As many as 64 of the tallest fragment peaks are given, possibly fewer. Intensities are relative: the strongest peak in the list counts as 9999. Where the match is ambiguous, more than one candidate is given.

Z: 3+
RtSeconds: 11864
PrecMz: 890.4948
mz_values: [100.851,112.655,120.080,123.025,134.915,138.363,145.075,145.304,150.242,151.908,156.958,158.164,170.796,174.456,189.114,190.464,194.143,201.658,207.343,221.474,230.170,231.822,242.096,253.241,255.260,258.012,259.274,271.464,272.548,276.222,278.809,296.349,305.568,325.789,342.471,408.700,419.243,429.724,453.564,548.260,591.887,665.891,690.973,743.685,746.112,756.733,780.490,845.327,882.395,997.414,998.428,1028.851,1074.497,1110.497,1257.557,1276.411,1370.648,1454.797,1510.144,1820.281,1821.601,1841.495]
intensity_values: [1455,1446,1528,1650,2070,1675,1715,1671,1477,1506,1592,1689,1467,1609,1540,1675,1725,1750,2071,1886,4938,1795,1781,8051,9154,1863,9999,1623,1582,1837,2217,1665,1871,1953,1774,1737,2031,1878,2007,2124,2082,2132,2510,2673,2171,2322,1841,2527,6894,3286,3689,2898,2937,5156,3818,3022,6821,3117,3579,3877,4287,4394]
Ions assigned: y7 at 882.395 | y8 +D at 997.414 | y9 +L at 1110.497 | y10 +F at 1257.557 | y11 +L at 1370.648 | b9 2+ at 780.490 | imm. F at 120.080 | tag ion at 230.170
Sequences that fit:
1. (tmt)-QQK(tmt)PFVILFLDEYQESAR	0.90
Modifications: a TMT 6/10/11-plex tag on the N-terminus and a TMT 6/10/11-plex tag on K3
Elemental formula: C118[13C]8H195N27[15N]2O34
Error: -0.2 ppm
Share of listed intensity explained: 20%
Backbone bonds with an ion: 5 of 17
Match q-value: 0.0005
From protein: Thioredoxin domain-containing protein (MGAL_10B068796, A0A8B6HM16)
Residues: 675-692
Protein's organism: Mytilus galloprovincialis
Measured neutral mass: 2668.463 Da
Stretches of unproven order: Q1-I7, E12-R18

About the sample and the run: The biological material was derived from Mytilus galloprovincialis. Sample details: run type: fraction series; material: gills; mixed conditions: control, solvent control (acetone) and TDCPP 10 µg/L at 7 and 28 days; extract: high pH reversed-phase peptide fraction; fraction: fraction 6. The protein sample was treated with trypsin for digestion. Instrument: LTQ Orbitrap Elite.